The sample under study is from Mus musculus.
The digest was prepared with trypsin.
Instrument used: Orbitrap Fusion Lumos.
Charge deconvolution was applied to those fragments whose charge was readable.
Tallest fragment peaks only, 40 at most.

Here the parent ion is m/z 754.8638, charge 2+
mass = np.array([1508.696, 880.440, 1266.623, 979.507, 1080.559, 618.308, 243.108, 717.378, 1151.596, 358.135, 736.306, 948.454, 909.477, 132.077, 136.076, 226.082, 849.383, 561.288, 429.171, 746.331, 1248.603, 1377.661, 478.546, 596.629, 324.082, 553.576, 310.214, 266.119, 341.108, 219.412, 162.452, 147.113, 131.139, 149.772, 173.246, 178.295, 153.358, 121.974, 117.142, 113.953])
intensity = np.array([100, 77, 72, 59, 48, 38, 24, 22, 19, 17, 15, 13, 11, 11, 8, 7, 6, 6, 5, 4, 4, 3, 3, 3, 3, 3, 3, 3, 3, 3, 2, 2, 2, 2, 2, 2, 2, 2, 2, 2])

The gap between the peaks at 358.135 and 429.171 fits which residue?
Measured gap 71.036 versus residue mass 71.037: a match to alanine (A).

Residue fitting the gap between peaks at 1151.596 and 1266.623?
Gap: 115.027 | Match: aspartate (D) | Residue mass: 115.027

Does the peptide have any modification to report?
No.

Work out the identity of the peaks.
147.113,y1+
561.288,y5+
618.308,y6+
717.378,y7+
880.440,y8+
979.507,y9+
1080.559,y10+
1151.596,y11+
1266.623,y12+
243.108,b2+
358.135,b3+
429.171,b4+
948.454,b9+
1248.603,y12-H2O+
1377.661,y13-NH3+
226.082,b2-NH3+
341.108,b3-NH3+
136.076,imm Y

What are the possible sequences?
NQDATVYVGGLDEK
Certainty: firm, 99%

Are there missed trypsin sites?
None were missed.